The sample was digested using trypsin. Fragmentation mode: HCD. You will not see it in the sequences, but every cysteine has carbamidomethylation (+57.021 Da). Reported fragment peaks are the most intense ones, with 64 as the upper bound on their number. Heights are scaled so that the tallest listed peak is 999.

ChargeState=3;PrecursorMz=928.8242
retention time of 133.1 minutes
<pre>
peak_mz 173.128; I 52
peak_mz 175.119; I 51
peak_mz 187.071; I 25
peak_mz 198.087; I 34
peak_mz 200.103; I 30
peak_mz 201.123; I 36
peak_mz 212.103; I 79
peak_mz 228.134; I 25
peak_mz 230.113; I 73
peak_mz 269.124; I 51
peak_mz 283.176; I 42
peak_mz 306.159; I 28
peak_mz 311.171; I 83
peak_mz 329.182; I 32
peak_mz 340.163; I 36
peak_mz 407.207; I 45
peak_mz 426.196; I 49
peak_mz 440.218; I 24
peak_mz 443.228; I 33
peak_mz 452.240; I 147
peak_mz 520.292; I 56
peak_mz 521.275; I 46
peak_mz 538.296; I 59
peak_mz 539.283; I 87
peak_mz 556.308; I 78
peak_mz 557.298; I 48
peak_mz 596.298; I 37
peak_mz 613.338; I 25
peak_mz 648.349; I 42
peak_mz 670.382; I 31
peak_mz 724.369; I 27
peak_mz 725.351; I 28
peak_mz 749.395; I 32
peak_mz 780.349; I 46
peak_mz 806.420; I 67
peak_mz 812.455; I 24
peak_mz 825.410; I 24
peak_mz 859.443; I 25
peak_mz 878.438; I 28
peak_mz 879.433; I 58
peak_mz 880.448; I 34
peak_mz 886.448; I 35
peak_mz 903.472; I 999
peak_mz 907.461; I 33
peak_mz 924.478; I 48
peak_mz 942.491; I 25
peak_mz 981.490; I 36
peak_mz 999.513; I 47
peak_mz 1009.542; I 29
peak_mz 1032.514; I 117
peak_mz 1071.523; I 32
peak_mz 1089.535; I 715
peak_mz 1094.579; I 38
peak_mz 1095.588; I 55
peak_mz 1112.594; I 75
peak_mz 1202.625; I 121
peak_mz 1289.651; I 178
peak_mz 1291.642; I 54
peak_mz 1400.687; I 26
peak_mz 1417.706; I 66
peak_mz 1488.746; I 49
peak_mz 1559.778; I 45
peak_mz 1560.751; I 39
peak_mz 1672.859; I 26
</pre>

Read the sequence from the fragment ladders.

Taking the precursor at m/z 928.8242 with its charge of 3+, we get a neutral mass of 2783.451 Da.

We read the y series from the C-terminus, starting from water plus a proton (19.018):
y1 175.119: +156.101 = R
y2 306.159: +131.040 = M
y3 407.207: +101.048 = T
y4 520.292: +113.085 = L/I
y5 648.349: +128.057 = Q
y6 749.395: +101.046 = T
y7 806.420: +57.025 = G
y8 903.472: +97.052 = P
y9 1032.514: +129.042 = E
y10 1089.535: +57.021 = G
y11 1202.625: +113.090 = L/I
y12 1289.651: +87.026 = S
y13 1417.706: +128.055 = Q
y14 1488.746: +71.040 = A
y15 1559.778: +71.032 = A
y16 1672.859: +113.081 = L/I
Remainder from the last y ion to MH+: 1111.60 = a gap that this step does not resolve

b ladder as read from the N-terminus, with a proton (1.007) as the base:
b ion 230.113: +229.106 = tentatively Q + T, order unknown
b ion 329.182: +99.069 = V
b ion 443.228: +114.046 = N
b ion 556.308: +113.080 = L/I
b ion 942.491: +386.183 = a gap that this step does not resolve
b ion 999.513: +57.022 = G
b ion 1112.594: +113.081 = L/I

So far the sequence reads [229.106 Da]VNL[386.183 Da]GLLAAQSLGEPGTQLTMR, with masses in place of the unread parts. Leu and Ile weigh the same, so both are written L.

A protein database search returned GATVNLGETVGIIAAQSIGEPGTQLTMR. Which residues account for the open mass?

229.106 Da is GAT, whose residues add up to 229.106.
386.183 Da is GETV, whose residues add up to 386.180.
The peptide's calculated mass is 2783.449 Da.

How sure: 99%
Peak assignments: internal-TV-CO at 173.128 | y1 at 175.119 | internal-GE at 187.071 | internal-AQ at 200.103 | internal-TV at 201.123 | b3-H2O at 212.103 | internal-NL at 228.134 | b3 at 230.113 | y2 at 306.159 | b4-H2O at 311.171 | b4 at 329.182 | y3 at 407.207 | b5-NH3 at 426.196 | b5 at 443.228 | y8(2+) at 452.240 | y4 at 520.292 | b6-H2O at 538.296 | b6-NH3 at 539.283 | b6 at 556.308 | b7-NH3 at 596.298 | y5 at 648.349 | b8-H2O at 724.369 | b8-NH3 at 725.351 | y6 at 749.395 | y7 at 806.420 | b9-H2O at 825.410 | y8-NH3 at 886.448 | y8 at 903.472 | b10-H2O at 924.478 | b10 at 942.491 | b11 at 999.513 | y9 at 1032.514 | y10-H2O at 1071.523 | y10 at 1089.535 | b12-H2O at 1094.579 | b12 at 1112.594 | y11 at 1202.625 | y12 at 1289.651 | y13-NH3 at 1400.687 | y13 at 1417.706 | y14 at 1488.746 | y15 at 1559.778 | y16 at 1672.859